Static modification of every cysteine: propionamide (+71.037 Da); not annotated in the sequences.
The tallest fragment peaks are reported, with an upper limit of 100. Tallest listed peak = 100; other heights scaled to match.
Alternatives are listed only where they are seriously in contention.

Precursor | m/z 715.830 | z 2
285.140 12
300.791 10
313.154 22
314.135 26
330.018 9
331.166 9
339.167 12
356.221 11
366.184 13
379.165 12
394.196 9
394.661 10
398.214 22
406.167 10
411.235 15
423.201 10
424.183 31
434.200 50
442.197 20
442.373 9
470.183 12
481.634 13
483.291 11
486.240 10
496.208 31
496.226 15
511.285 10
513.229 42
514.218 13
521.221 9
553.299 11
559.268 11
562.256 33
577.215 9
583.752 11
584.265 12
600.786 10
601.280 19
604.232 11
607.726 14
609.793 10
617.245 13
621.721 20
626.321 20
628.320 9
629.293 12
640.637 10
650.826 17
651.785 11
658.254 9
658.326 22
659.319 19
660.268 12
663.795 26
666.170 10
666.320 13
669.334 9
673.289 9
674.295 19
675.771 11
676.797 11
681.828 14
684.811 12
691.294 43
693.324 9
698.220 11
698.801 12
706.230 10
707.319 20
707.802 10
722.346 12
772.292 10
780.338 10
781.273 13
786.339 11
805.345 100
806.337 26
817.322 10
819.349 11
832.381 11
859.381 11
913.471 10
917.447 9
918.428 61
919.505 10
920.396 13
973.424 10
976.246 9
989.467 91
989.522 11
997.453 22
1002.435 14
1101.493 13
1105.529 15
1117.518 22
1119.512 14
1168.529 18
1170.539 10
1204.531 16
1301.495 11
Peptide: DPTQALNEQGDSR (99%)
Modifications: none
Formula: C56H91N19O25
Calculated monoisotopic mass: 1429.6433 Da
Intensity explained: 44%
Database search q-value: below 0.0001
Protein: WD repeat and FYVE domain-containing protein 3 (WDFY3, Q8IZQ1)
Residues: 522-534
Peak labels:
805.345: y7
989.467: y9
918.428: y8
434.200: y4
691.294: y6
513.229: b5
562.256: y5
496.208: b5-NH3
424.183: b4-H2O
314.135: b3
1117.518: y10
658.326: y12^2
997.453: b9
626.321: b6
442.197: b4
707.319: precursor-NH3^2
601.280: y11-NH3^2
722.346: b7-H2O
559.268: y10^2
394.661: y7-NH3^2
511.285: internal PTQAL
600.786: y11-H2O^2
486.240: y9-H2O^2
609.793: y11^2
673.289: y6-H2O

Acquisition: Sampled organism(s): Homo sapiens. Conditions of this sample: material: cerebral cortex; clinical group: chronic traumatic encephalopathy; extract: sarkosyl-insoluble fraction. Cleaved with trypsin. MS instrument: timsTOF Pro.